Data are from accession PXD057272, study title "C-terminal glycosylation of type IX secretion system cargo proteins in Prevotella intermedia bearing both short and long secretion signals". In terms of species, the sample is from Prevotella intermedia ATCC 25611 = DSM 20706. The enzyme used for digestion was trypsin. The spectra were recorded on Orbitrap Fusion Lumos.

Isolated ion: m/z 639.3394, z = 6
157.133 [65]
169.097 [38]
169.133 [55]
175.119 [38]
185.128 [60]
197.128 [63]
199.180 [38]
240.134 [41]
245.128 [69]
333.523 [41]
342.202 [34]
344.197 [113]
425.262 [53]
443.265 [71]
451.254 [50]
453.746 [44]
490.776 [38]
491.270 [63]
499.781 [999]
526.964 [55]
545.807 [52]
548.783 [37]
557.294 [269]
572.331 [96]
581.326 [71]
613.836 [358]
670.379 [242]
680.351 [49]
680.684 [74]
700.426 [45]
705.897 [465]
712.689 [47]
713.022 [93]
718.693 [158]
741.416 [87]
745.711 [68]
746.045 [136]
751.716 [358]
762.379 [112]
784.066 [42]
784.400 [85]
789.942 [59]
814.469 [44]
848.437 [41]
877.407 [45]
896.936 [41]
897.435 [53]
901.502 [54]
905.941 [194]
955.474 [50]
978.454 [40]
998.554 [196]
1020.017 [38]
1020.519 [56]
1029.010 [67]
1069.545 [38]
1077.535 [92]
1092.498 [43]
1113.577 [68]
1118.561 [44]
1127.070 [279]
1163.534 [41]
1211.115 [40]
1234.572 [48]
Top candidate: VPFVPQHTLAANTDYRIDVDPAALLDPSNKFHLR
Estimated confidence: very strong
Mods: none | Precursor mass error: +0.6 ppm | Share of listed intensity explained: 78% | Bond coverage: 20 of 33 | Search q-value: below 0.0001 | Measured neutral mass: 3829.993 Da
Explained peaks:
| m/z | ion |
|---|---|
| 175.119 | y1+ |
| 425.262 | y3+ |
| 572.331 | y4+ |
| 700.426 | y5+ |
| 814.469 | y6+ |
| 901.502 | y7+ |
| 451.254 | y7++ |
| 998.554 | y8+ |
| 499.781 | y8++ |
| 333.523 | y8+++ |
| 1113.577 | y9+ |
| 557.294 | y9++ |
| 613.836 | y10++ |
| 670.379 | y11++ |
| 705.897 | y12++ |
| 741.416 | y13++ |
| 789.942 | y14++ |
| 526.964 | y14+++ |
| 197.128 | b2+ |
| 344.197 | b3+ |
| 443.265 | b4+ |
| 453.746 | b8++ |
| 545.807 | b10++ |
| 581.326 | b11++ |
| 1020.017 | b18++ |
| 680.351 | b18+++ |
| 1127.070 | b20++ |
| 751.716 | b20+++ |
| 784.066 | b21+++ |
| 1211.115 | b22++ |
| 342.202 | y5-NH3++ |
| 490.776 | y8-H2O++ |
| 491.270 | y8-NH3++ |
| 548.783 | y9-NH3++ |
| 1118.561 | b20-NH3++ |
| 169.133 | a2+ |
| 157.133 | internal-LA-CO |
| 169.097 | internal-PA |
| 185.128 | internal-LA |
| 240.134 | internal-PAA |
| 245.128 | internal-PF |
| 680.684 | b18+++ isotope |
| 784.400 | b21+++ isotope |
| 1020.519 | b18++ isotope |